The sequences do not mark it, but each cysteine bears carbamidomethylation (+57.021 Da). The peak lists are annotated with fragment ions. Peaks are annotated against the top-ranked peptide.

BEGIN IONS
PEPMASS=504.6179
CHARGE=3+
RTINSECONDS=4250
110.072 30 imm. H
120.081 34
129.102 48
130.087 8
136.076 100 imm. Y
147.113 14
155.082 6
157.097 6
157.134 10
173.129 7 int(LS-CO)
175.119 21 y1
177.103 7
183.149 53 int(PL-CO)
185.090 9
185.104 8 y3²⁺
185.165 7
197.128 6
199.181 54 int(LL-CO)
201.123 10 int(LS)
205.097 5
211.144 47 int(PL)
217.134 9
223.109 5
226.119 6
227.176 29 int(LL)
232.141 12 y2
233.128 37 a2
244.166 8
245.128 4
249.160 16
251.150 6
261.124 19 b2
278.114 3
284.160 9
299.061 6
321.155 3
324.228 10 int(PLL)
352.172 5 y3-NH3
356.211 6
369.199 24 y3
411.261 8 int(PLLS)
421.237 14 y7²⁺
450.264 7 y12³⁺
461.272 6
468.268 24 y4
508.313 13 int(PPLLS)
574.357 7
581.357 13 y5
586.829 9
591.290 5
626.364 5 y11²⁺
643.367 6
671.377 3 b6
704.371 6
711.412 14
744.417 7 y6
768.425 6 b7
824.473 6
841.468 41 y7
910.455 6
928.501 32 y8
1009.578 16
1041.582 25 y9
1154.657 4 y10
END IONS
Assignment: YPPLLSPYLVHGR
Probability correct: 99%
Modified residues: none
Chemical formula: C73H110N18O17
Theoretical neutral mass: 1510.8296 Da
Intensity explained: 68%
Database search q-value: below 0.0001
From protein: Oxidoreductase, NAD-dependent (MXAN_6016, Q1CZM2)
Position in protein: 157-169
Taxon: Myxococcus xanthus
Measured neutral mass: 1510.832 Da
Residues the ladder does not order: none

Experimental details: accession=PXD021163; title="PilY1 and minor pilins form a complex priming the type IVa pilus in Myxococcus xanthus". Species: Myxococcus xanthus DK 1622. Experimental condition: strain: DK1622 derivative. enzyme=trypsin. Data acquired on Q Exactive.